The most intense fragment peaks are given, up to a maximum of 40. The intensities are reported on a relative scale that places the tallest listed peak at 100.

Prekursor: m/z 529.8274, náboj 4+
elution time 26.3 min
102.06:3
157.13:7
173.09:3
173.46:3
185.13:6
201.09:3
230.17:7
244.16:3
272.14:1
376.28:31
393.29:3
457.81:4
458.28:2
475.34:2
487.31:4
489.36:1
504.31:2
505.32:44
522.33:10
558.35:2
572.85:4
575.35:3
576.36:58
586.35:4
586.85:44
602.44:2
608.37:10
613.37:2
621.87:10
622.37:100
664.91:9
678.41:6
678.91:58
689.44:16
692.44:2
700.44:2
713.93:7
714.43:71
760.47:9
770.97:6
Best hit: (+229.16)-VVK(+229.16)EEEAIALAEK(+229.16) 0.99
Monoisotopic mass: 2115.2760 Da | Error: +2.1 ppm | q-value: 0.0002 | Protein's organism: Homo sapiens | Observed mass: 2115.280 Da | Stretches of unproven order: V1-K3
Peak annotations:
y_1: 376.28
y_2: 505.32
y_3: 576.36
y_4: 689.44
y_5: 760.47
b_3(2+): 393.29
b_4(2+): 457.81
b_5(2+): 522.33
b_6(2+): 586.85
b_7(2+): 622.37
b_8(2+): 678.91
b_9(2+): 714.43
b_10(2+): 770.97
y_2-18: 487.31
y_2-18(2+): 244.16
y_3-18: 558.35
b_7-18(2+): 613.37
int. AI-28: 157.13
int. EA-28: 173.09
int. AI: 185.13
int. EA: 201.09
E immonium: 102.06
cleaved tag: 230.17

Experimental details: Taxon: Homo sapiens. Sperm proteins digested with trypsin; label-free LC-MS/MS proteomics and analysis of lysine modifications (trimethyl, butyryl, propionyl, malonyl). Conditions of this sample: material: sperm from semen; clinical group: normal. Protein cleavage by trypsin. MS2 spectra: HCD, acquired on Orbitrap Fusion.